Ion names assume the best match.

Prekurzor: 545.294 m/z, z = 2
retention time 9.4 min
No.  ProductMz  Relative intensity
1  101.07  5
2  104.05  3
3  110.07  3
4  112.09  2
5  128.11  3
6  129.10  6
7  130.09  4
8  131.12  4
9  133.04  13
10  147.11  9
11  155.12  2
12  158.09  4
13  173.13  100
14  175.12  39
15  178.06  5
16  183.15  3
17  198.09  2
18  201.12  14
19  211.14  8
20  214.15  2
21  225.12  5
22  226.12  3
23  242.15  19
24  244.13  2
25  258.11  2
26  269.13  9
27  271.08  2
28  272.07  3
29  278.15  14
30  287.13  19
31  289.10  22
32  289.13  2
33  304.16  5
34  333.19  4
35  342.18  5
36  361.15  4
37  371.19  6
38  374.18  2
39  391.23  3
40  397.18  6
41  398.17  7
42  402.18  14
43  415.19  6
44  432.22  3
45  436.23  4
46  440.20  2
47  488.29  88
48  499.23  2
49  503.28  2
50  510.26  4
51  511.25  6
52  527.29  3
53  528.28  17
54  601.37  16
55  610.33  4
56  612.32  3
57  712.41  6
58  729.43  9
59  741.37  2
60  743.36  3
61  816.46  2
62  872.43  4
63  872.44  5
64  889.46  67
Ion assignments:
mz,ion
147.11,y1
278.15,y2
391.23,y3
488.29,y4
601.37,y5
729.43,y6
889.46,y7
201.12,b2
361.15,b3
129.10,y1-H2O
130.09,y1-NH3
712.41,y6-NH3
872.44,y7-NH3
173.13,a2
183.15,int(IP-CO)
211.14,int(IP)
214.15,int(QI-CO)
242.15,int(QI)
289.10,int(C[+57.0215]Q)
342.18,int(PLM)
402.18,int(C[+57.0215]QI)
499.23,int(C[+57.0215]QIP)
101.07,Q immonium
104.05,M immonium
133.04,C(cam) immonium
Peptide candidates:
* TVC[+57.0215]QIPLMK, 0.99
Elemental formula: C47H84N12O13S2
Intensity explained: 68%
Backbone bonds with an ion: 7 of 8
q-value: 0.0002
Observed mass: 1088.573 Da

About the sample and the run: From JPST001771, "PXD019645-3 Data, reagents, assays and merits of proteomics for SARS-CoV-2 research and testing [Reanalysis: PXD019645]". The study provides deep proteomes of cell line models used in SARS-CoV-2 research (Calu-3, Caco-2, ACE2-transfected A549, Vero E6) and follows proteome changes upon SARS-CoV-2 infection of Vero E6 cells. It also builds spectral libraries for DIA and PRM assays of viral proteins. Sample conditions: material: cells. Protease: trypsin. The spectra were recorded on Orbitrap Fusion Lumos.